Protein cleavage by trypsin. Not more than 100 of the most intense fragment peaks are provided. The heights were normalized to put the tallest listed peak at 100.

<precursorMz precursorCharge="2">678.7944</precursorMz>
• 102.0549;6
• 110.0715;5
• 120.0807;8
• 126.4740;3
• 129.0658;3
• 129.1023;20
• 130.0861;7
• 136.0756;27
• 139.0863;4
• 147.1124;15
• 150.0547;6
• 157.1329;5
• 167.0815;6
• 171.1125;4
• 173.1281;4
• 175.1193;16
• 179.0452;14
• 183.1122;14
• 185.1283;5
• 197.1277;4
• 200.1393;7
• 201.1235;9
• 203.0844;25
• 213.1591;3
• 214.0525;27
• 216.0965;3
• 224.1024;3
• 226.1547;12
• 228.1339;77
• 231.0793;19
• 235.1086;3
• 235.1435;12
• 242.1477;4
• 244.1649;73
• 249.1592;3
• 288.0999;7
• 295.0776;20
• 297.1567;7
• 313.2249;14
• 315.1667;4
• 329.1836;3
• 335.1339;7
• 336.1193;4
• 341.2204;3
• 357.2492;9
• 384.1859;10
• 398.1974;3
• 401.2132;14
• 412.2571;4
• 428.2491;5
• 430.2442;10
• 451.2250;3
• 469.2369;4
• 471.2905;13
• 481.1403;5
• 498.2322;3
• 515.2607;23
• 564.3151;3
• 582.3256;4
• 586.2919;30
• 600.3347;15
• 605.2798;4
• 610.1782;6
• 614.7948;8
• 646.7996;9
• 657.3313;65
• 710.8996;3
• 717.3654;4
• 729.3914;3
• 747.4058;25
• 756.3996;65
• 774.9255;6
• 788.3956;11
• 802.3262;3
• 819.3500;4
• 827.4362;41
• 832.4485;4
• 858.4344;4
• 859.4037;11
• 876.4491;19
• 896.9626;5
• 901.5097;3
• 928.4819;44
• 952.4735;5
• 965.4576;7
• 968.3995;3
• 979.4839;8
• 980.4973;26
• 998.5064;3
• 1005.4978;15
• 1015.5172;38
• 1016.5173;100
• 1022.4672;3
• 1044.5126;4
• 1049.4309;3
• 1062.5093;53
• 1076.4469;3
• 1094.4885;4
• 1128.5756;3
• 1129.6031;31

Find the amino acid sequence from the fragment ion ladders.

For precursor m/z 678.7944 and charge 2+: neutral mass 1355.574 Da.

The y-ion series, read from the C-terminus, with a start of 19.018 (water plus a proton):
y1 147.1124: +128.0946 = K
y2 244.1649: +97.0525 = P
y3 357.2492: +113.0843 = L/I
y4 471.2905: +114.0413 = N
y5 600.3347: +129.0442 = E
y6 747.4058: +147.0711 = F
y7 876.4491: +129.0433 = E
y8 1005.4978: +129.0487 = E
y9 1062.5093: +57.0115 = G
From the last y ion to the whole peptide (MH+): 294.07 = perhaps M(+15.99) + M(+15.99)

b series, N-terminal residue first, counted from a proton (1.007):
b2 295.0776: +294.0703 = perhaps M(+15.99) + M(+15.99)
b(n) 481.1403: +186.0627 = a mass that would fit W, or A + D, or E + G
b(n) 610.1782: +129.0379 = E

These steps get as far as (294.0703 Da)GEEFENLPK, leaving the gaps open. L is written for L/I.

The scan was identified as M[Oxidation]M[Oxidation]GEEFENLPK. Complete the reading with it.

M[Oxidation]M[Oxidation] weighs 294.071, for the gap of 294.0703.
Peptide mass: 1355.574 Da (calculated).

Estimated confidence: secure
Interpreted peaks:
| m/z | ion |
|---|---|
| 102.0549 | immonium E |
| 120.0807 | immonium F |
| 129.1023 | y1-H2O |
| 130.0861 | y1-NH3 |
| 147.1124 | y1 |
| 226.1547 | y2-H2O |
| 231.0793 | b2-CH4SO |
| 244.1649 | y2 |
| 288.0999 | b3-CH4SO |
| 295.0776 | b2 |
| 357.2492 | y3 |
| 471.2905 | y4 |
| 481.1403 | b4 |
| 582.3256 | y5-H2O |
| 600.3347 | y5 |
| 605.2798 | y10++ |
| 610.1782 | b5 |
| 729.3914 | y6-H2O |
| 747.4058 | y6 |
| 858.4344 | y7-H2O |
| 859.4037 | y7-NH3 |
| 876.4491 | y7 |
| 1005.4978 | y8 |
| 1044.5126 | y9-H2O |
| 1062.5093 | y9 |
Further peaks fit a co-eluting peptide: AGVLSTAVAANPER/2 at m/z 678.37, with b2 129.0658, y1 175.1193, b3 228.1339, b4 341.2204, y3 401.2132, b5 428.2491, y4 515.2607, y5 586.2919, y6 657.3313, y7 756.3996, y8 827.4362, y9 928.4819, y10 1015.5172